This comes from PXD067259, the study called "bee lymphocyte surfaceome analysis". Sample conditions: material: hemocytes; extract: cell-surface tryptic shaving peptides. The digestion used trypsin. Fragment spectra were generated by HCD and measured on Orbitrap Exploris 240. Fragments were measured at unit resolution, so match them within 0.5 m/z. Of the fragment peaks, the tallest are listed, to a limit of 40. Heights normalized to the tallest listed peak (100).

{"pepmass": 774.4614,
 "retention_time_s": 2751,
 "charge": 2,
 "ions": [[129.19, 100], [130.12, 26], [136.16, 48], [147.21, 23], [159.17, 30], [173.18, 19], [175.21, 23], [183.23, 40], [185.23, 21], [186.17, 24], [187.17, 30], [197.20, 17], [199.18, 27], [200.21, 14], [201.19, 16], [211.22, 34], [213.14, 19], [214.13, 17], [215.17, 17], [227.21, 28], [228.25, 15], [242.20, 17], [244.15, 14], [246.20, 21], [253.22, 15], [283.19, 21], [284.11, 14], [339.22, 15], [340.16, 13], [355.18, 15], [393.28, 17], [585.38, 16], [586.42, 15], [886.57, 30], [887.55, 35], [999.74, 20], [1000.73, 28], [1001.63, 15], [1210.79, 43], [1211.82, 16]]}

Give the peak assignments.
175.21  y1
246.20  y2
585.38  y5
886.57  y8
999.74  y9
211.22  b2
339.22  b3
183.23  a2

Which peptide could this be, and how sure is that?
[Gln->pyro-Glu]-QVKPILSLTPIEAR
Posterior probability: 99%

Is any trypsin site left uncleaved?
There are none.

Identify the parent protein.
NADH dehydrogenase [ubiquinone] 1 alpha subcomplex subunit 6 (551042, A0A7M7R7S1), residues 11 to 24.